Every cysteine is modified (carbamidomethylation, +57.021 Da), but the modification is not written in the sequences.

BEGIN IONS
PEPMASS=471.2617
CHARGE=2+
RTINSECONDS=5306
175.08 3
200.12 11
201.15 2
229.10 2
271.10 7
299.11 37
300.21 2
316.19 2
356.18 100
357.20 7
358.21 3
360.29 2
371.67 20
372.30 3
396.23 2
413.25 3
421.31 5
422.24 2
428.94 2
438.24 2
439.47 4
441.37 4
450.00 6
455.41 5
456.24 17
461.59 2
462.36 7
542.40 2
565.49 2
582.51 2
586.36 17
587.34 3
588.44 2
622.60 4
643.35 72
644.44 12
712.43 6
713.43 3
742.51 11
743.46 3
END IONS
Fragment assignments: no assignments
Ranked matches: not identified
Neutral mass: 940.509 Da

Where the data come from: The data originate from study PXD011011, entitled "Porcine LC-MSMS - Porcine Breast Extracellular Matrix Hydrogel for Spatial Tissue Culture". The sample was sourced from Sus scrofa domesticus. Sample details: material: decellularized breast fatty tissue extracellular matrix. Cleavage enzyme: trypsin. The instrument was LTQ Orbitrap Elite. The fragment scans are low resolution (about ±0.5 m/z).